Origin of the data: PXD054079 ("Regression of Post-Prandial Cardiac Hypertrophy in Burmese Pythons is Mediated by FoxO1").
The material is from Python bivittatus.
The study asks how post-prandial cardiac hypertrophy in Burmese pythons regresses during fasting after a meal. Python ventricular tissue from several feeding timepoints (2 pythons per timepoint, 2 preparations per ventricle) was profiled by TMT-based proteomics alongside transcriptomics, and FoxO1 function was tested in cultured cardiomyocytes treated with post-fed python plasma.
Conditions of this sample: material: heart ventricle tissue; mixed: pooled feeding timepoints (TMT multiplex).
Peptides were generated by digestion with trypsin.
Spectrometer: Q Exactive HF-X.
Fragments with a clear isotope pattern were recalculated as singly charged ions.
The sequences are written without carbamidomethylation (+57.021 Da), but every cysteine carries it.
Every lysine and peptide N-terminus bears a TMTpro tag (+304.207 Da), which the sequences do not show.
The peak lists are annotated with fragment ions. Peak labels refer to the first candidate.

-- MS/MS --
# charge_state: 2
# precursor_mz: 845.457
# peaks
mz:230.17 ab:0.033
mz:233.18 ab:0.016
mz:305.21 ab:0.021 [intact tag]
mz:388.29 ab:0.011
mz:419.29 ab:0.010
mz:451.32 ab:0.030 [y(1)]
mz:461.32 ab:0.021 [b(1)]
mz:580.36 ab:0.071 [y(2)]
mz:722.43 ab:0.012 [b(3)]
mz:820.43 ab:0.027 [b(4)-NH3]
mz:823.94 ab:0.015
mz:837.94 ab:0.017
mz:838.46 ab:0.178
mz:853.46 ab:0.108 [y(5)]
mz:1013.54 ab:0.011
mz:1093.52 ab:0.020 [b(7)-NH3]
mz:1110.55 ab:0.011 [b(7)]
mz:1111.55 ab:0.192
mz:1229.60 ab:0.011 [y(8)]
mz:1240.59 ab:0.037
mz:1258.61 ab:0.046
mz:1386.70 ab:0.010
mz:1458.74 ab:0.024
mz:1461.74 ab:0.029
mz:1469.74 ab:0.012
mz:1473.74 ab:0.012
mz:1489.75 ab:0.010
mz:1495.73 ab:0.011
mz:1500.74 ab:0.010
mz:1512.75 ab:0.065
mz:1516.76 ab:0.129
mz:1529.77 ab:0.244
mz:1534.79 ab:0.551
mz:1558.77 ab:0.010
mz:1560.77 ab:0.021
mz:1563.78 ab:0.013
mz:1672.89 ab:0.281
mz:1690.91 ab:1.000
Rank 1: RFNDGTDEK [highly likely, 90%]
Bond coverage: 5 of 8
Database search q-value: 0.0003
Neutral mass: 1688.899 Da
Order not shown by the fragments: F2-N3, G5-D7